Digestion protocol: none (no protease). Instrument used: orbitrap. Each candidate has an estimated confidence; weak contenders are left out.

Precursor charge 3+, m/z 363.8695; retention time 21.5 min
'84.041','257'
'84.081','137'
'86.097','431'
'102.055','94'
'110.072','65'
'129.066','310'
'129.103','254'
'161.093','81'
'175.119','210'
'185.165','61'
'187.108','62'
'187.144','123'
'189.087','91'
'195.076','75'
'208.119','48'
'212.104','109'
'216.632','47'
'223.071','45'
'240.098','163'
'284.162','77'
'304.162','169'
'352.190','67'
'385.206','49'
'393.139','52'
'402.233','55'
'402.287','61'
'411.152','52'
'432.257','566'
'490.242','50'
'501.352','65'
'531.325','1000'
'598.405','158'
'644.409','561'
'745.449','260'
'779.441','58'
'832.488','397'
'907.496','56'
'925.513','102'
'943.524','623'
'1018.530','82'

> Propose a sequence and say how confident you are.
1) EQSTIVKER (near certain)

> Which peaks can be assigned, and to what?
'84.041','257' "unassigned"
'84.081','137' "K-NH3 immonium"
'86.097','431' "L/I immonium"
'102.055','94' "a1"
'110.072','65' "unassigned"
'129.066','310' "unassigned"
'129.103','254' "unassigned"
'161.093','81' "int. ST-CO"
'175.119','210' "y1"
'185.165','61' "unassigned"
'187.108','62' "unassigned"
'187.144','123' "unassigned"
'189.087','91' "int. ST"
'195.076','75' "unassigned"
'208.119','48' "y3-NH3++"
'212.104','109' "unassigned"
'216.632','47' "y3++"
'223.071','45' "unassigned"
'240.098','163' "b2-H2O"
'284.162','77' "unassigned"
'304.162','169' "y2"
'352.190','67' "unassigned"
'385.206','49' "b7-NH3++"
'393.139','52' "unassigned"
'402.233','55' "unassigned"
'402.287','61' "unassigned"
'411.152','52' "unassigned"
'432.257','566' "y3"
'490.242','50' "unassigned"
'501.352','65' "unassigned"
'531.325','1000' "y4"
'598.405','158' "unassigned"
'644.409','561' "y5"
'745.449','260' "unassigned"
'779.441','58' "unassigned"
'832.488','397' "y7"
'907.496','56' "unassigned"
'925.513','102' "unassigned"
'943.524','623' "y8-NH3"
'1018.530','82' "unassigned"